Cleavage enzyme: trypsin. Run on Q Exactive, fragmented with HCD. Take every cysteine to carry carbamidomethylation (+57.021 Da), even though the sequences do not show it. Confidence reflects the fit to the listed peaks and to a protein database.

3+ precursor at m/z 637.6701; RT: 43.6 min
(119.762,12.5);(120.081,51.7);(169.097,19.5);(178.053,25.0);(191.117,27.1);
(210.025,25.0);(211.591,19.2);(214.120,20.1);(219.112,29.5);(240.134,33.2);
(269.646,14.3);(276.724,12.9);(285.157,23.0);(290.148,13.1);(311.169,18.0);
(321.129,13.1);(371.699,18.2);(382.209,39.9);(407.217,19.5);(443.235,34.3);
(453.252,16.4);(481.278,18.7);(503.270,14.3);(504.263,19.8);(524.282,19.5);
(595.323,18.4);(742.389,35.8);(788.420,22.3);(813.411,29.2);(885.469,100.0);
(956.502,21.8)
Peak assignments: 504.263 y4; 788.420 y8; 885.469 y9; 443.235 y9++; 956.502 y10; 219.112 b2; 290.148 b3; 503.270 b6; 742.389 b9; 813.411 b10; 191.117 a2; 169.097 internal AP; 214.120 internal AAA; 240.134 internal AAP; 285.157 internal AAAA; 311.169 internal AAAP; 382.209 internal PAAAA; 481.278 internal PAAAAV; 120.081 immonium F
Top candidate: FAAAAAPAAAAAAPAAAAVEEK [0.90]
PTMs: none; Formula: C85H135N23O27; Calculated monoisotopic mass: 1909.9898 Da; Error: -0.7 ppm; Share of listed intensity explained: 73%; Cleavages seen: 9 of 21; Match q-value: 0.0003; Precursor neutral mass: 1909.988 Da; Residues the ladder does not order: F1-A2, P7-A9, V19-K22